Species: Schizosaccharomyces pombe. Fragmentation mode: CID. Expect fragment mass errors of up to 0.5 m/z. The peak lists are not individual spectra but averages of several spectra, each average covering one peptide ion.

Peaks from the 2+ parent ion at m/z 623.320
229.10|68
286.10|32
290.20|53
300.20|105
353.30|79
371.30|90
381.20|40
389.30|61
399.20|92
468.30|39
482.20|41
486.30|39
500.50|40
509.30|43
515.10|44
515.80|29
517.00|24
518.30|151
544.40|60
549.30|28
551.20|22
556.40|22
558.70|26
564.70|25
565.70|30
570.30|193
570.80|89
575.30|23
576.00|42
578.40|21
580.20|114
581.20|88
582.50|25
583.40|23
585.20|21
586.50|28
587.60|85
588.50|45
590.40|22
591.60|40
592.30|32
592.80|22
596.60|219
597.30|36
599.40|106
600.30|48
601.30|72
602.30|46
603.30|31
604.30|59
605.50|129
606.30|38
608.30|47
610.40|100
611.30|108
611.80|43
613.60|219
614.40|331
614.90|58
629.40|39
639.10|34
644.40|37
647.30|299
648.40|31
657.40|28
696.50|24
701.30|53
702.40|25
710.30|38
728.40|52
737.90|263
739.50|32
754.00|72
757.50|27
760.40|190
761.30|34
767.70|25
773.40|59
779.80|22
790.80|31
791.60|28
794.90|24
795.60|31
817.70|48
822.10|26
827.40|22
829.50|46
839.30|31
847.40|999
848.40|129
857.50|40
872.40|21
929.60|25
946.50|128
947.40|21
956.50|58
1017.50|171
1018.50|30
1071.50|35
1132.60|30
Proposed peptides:
1) IDAVSLEEVDR, 99%
Modified residues: none
Monoisotopic mass: 1244.6248 Da
Source protein: GTP-binding protein 1 (gtp1, P32235)
Species: Schizosaccharomyces pombe
Residues the ladder does not order: none
Explained peaks:
229.10: b2
290.20: y2
300.20: b3
371.30: a4 or y3-H2O
381.20: b4-H2O
389.30: y3
399.20: b4
468.30: b5-H2O
486.30: b5
518.30: y4
599.40: b6
600.30: b6 M+1
614.40: p-H2O++
629.40: y5-H2O
647.30: y5
648.40: y5 M+1
728.40: b7
760.40: y6
761.30: y6 M+1
847.40: y7
848.40: y7 M+1
857.50: b8
946.50: y8
947.40: y8 M+1
956.50: b9
1017.50: y9
1018.50: y9 M+1
1071.50: b10
1132.60: y10